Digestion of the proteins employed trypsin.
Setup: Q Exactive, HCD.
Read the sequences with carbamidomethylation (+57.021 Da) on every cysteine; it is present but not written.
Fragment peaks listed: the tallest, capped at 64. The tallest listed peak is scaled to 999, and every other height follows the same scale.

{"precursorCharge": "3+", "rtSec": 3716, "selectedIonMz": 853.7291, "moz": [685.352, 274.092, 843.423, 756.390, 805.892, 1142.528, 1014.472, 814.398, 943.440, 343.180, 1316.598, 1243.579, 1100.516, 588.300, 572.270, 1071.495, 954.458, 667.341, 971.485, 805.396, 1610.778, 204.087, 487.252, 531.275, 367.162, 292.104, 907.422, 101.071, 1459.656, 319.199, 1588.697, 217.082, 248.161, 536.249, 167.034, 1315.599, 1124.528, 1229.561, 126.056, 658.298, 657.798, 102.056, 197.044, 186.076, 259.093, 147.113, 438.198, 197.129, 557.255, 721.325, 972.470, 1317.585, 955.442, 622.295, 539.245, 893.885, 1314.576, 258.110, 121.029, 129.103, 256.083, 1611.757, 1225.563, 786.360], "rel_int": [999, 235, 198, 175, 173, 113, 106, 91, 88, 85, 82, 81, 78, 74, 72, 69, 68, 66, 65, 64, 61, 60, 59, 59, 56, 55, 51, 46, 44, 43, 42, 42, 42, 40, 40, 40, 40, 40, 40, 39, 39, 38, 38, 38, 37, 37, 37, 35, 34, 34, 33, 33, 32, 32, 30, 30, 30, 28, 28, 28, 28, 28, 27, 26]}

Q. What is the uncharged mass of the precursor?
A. 2558.165 Da, found by subtracting 1.00728 from the m/z and multiplying the difference by 3.

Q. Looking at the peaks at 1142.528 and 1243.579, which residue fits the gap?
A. The separation is 101.051, consistent with threonine (T) at residue mass 101.048.

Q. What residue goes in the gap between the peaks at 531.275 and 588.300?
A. Observed 57.025, residue mass 57.021, matched to glycine (G).

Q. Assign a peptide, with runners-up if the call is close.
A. KDEAQLEEAGATSEEQSAPGPDATK, high, 99%

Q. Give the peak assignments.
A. 685.352 b6, 843.423 y9, 756.390 y8, 1142.528 b11, 1014.472 b9, 814.398 b7, 943.440 b8, 343.180 b6++, 1316.598 y13, 1243.579 b12, 1100.516 y11, 588.300 y6, 572.270 b5, 1071.495 b10, 954.458 y10-NH3, 667.341 b6-H2O, 971.485 y10, 531.275 y5, 367.162 int(PGPD), 101.071 imm(Q), 1459.656 b14, 319.199 y3, 1588.697 b15, 217.082 int(SE), 248.161 y2, 536.249 b10++, 1124.528 b11-H2O, 1229.561 y12, 102.056 imm(E), 259.093 int(EE), 147.113 y1, 438.198 int(PGPDA), 721.325 b14-H2O++, 622.295 b12++, 539.245 int(PGPDAT), 893.885 b17-NH3++, 258.110 int(EQ), 129.103 y1-H2O, 1225.563 b12-H2O

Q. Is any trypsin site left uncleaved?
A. 1 missed, following K1.

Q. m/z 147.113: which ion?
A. Ion: y1. m/z: 147.113. Corresponds to the last residue (K), charge 1+.